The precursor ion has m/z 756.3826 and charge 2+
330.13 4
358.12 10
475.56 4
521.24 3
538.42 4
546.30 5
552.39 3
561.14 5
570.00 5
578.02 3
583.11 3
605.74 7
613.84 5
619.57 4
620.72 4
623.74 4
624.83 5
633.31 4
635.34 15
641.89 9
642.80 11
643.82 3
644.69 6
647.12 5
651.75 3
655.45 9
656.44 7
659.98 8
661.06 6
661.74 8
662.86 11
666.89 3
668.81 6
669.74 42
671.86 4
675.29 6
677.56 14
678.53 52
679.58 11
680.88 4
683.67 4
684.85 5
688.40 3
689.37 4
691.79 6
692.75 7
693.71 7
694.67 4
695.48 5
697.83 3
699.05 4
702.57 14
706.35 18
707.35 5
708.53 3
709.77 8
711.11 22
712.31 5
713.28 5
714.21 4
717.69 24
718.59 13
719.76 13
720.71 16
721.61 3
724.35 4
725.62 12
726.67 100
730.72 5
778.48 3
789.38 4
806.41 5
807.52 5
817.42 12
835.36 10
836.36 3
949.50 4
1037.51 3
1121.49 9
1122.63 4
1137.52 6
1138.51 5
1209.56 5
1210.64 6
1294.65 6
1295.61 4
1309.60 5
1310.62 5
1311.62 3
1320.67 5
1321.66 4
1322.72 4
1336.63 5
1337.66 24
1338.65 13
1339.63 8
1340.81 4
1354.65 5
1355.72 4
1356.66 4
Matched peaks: b9^2 = 669.74, b9 = 1337.66, y6 = 706.35, b3 = 677.56, b9 M+1 = 1338.65, y7-H2O = 817.42, y7 = 835.36, b1 = 358.12, b7-NH3 = 1121.49, y9-NH3 = 1137.52, y5 = 546.30, b4 = 806.41, y6 M+1 = 707.35, b9-NH3 = 1320.67, b8 = 1209.56, b9-NH3 M+1 = 1321.66, b5-NH3 = 949.50, b7-NH3 M+1 = 1122.63, b4-NH3 = 789.38, b2 = 521.24, a4 = 778.48, y7 M+1 = 836.36, y6-H2O = 688.40, b6 = 1037.51
ID: (+229.16)-QYREC(+57.02)ATAQR 0.99
Modified residues: a TMT 6/10/11-plex tag on the N-terminus and carbamidomethylation on C5 | Calculated monoisotopic mass: 1510.7514 Da | Share of listed intensity explained: 26% | Backbone bonds with an ion: 8 of 9 | Protein match: Uncharacterized protein (PECAL_4P01680, A0A8J2STX4) | Position in protein: 114-123 | Species: Pelagomonas calceolata | Neutral mass: 1510.751 Da

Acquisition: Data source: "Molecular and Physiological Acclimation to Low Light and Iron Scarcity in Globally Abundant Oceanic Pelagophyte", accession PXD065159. Organism: Pelagomonas calceolata. The study examines how the marine pelagophyte Pelagomonas calceolata acclimates to combined iron and light limitation. Cultures grown at high or low light and iron replete, deplete, or iron-resupplied were sampled at day and night for TMT-labelled proteomics, pooled into five TMT 10-plex sets with internal reference channels and fractionated by high-pH chromatography. Sample details: strain: CCMP1756; material: cells; medium: Aquil synthetic seawater; mixed conditions: iron replete, deplete and resupply at high and low light, day and night, plus pooled reference; fraction: 3. enzyme=trypsin. Fragmentation: CID; instrument: LTQ Orbitrap Velos. The fragment scans are low resolution (about ±0.5 m/z).